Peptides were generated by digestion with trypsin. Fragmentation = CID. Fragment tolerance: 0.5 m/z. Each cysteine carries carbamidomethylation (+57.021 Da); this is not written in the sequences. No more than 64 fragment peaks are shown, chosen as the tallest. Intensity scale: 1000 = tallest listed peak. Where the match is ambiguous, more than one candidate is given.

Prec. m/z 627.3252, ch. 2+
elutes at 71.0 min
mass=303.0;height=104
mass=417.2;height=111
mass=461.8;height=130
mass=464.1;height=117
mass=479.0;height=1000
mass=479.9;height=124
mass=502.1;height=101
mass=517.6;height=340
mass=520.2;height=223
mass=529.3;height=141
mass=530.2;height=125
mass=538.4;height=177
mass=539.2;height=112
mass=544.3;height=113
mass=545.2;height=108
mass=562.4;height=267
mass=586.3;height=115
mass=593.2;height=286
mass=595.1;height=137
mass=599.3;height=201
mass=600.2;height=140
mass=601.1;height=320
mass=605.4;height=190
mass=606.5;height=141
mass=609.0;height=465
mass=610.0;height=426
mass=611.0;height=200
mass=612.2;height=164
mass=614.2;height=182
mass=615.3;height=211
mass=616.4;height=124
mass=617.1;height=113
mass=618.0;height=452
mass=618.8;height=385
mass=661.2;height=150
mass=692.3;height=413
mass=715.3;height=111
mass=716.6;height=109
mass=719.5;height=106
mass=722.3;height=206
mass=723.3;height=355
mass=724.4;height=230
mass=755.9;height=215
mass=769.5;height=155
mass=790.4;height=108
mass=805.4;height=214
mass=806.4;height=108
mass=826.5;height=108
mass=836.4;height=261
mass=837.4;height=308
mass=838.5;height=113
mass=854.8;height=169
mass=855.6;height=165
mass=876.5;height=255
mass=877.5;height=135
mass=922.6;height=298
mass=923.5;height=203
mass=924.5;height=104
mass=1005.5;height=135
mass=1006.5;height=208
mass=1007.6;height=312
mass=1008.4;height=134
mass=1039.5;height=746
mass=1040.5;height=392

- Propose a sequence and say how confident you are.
  TLYALVEDAMK (0.99)

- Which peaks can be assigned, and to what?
  - y4, 464.1
- y9 2+, 520.2
- b5-H2O, 544.3
- b5, 562.4
- y5, 593.2
- prec-H2O 2+, 618.0
- y6, 692.3
- b7, 790.4
- y7, 805.4
- y7 13C, 806.4
- y8, 876.5
- y8 13C, 877.5
- y9, 1039.5
- y9 13C, 1040.5